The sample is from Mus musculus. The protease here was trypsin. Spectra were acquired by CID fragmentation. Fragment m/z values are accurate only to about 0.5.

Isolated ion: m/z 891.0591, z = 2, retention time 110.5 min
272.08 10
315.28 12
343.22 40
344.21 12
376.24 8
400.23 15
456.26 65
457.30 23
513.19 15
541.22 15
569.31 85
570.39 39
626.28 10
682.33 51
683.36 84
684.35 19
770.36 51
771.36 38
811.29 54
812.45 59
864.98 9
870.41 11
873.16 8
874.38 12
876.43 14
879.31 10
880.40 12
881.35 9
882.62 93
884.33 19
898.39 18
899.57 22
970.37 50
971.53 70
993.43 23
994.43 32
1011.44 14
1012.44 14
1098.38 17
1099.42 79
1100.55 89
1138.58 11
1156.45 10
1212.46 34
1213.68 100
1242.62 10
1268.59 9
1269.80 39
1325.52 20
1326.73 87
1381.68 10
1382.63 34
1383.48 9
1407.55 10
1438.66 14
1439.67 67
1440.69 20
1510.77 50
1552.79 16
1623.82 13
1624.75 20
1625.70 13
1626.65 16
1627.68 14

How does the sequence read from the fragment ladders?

Converting the precursor at m/z 891.0591 (2+) to neutral mass gives 1780.104 Da.

The y-ion series, read from the C-terminus, with a start of 19.018 (water plus a proton):
y2 272.08: +253.06 = possibly P + R
y3 400.23: +128.15 = Q
y4 513.19: +112.96 = L/I
y5 626.28: +113.09 = L/I
y6 683.36: +57.08 = G
y7 770.36: +87.00 = S
y9 970.37: +200.01 = possibly A + E, or L/I + S, or T + V
y10 1099.42: +129.05 = E
y11 1212.46: +113.04 = L/I
y12 1325.52: +113.06 = L/I
y13 1438.66: +113.14 = L/I
Between the last y ion and the whole peptide (MH+): 342.45 = L/I with the terminal +229.16

b ladder as read from the N-terminus, with a proton (1.007) as the base:
b1 343.22: +342.21 = L/I with the terminal +229.16
b2 456.26: +113.04 = L/I
b3 569.31: +113.05 = L/I
b4 682.33: +113.02 = L/I
b5 811.29: +128.96 = E
b6 898.39: +87.10 = S
b7 1011.44: +113.05 = L/I
b8 1098.38: +86.94 = S
b10 1268.59: +170.21 = possibly A + V, or G + L/I
b11 1381.68: +113.09 = L/I
End of the b ladder to MH+ - H2O: 381.42 = a gap of unknown composition

Partial sequence: (+229.16)-LLLLESLSGLLQ[253.06 Da]. Leu and Ile weigh the same, so both are written L.

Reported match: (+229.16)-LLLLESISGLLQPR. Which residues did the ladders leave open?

PR accounts for the 253.06 gap (calc. 253.154).
The peptide's calculated mass is 1780.103 Da.

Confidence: 99%
Interpreted peaks:
272.08: y2
400.23: y3
513.19: y4
626.28: y5
683.36: y6
770.36: y7
970.37: y9
1099.42: y10
1212.46: y11
1325.52: y12
1438.66: y13
343.22: b1
456.26: b2
569.31: b3
682.33: b4
811.29: b5
898.39: b6
1011.44: b7
1098.38: b8
1268.59: b10
1381.68: b11
880.40: b6-H2O
993.43: b7-H2O
315.28: a1
541.22: a3
870.41: a6
457.30: b2 13C
570.39: b3 13C
684.35: y6 13C
881.35: b6-H2O 13C